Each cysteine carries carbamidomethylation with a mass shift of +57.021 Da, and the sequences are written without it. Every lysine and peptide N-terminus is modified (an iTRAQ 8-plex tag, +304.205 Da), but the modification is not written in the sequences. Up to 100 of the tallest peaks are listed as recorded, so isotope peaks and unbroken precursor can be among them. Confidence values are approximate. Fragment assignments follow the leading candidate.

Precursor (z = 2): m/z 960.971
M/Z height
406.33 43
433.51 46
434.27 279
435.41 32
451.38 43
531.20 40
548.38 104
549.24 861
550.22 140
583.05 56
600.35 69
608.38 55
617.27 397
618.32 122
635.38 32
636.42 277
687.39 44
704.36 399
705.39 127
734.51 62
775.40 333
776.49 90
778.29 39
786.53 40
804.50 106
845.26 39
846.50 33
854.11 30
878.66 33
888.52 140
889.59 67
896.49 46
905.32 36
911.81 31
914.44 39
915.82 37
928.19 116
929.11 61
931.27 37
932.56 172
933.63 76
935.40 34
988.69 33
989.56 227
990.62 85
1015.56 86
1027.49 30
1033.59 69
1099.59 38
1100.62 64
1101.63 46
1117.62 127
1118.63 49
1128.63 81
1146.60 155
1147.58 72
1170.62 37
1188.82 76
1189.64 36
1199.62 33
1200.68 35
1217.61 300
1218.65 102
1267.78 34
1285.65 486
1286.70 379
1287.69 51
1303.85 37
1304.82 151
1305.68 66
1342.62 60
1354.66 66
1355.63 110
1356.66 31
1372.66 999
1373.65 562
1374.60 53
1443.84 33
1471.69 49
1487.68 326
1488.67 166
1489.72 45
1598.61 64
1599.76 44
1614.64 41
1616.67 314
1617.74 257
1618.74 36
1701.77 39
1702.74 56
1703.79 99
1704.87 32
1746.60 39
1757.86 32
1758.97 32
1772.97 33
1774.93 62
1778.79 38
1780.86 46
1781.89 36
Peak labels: 434.27 -> b1, 435.41 -> b1 M+1, 549.24 -> b2, 550.22 -> b2 M+1, 600.35 -> y5-NH3, 608.38 -> a3, 617.27 -> y5, 636.42 -> b3, 704.36 -> y6, 775.40 -> y7, 776.49 -> y7 M+1, 786.53 -> b5-H2O, 804.50 -> b5, 888.52 -> y8, 889.59 -> y8 M+1, 914.44 -> b6-H2O, 932.56 -> b6, 933.63 -> b6 M+1, 989.56 -> y9, 990.62 -> y9 M+1, 1015.56 -> b7-H2O, 1033.59 -> b7, 1099.59 -> y10-H2O, 1100.62 -> y10-NH3, 1101.63 -> y10-NH3 M+1, 1117.62 -> y10, 1128.63 -> b8-H2O, 1146.60 -> b8, 1147.58 -> b8 M+1, 1170.62 -> y11-H2O, 1199.62 -> b9-H2O, 1200.68 -> b9-NH3, 1217.61 -> b9, 1218.65 -> b9 M+1, 1285.65 -> y12, 1286.70 -> y12 M+1, 1304.82 -> b10, 1305.68 -> b10 M+1, 1354.66 -> y13-H2O, 1355.63 -> y13-NH3, 1356.66 -> y13-NH3 M+1, 1372.66 -> y13, 1373.65 -> y13 M+1, 1487.68 -> y14, 1488.67 -> y14 M+1
Putative IDs:
- EDSPAQTLASPNACR | 0.99
Calculated mass: 1919.9314 Da
Share of listed intensity explained: 73%
Backbone bonds with an ion: 9 of 14
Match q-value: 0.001
Protein match: TBC1 domain family, member 15 (Tbc1d15, F7EZ89)
Residues: 670-684
Neutral mass: 1919.927 Da

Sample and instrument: Sample origin: Rattus rattus. Conditions of this sample: material: INS-1E insulinoma cells; strain: INS-1E. Proteins were cut into peptides with trypsin. Acquisition details: instrument LTQ Orbitrap Velos, fragmentation CID. Fragments were measured at unit resolution, so match them within 0.5 m/z.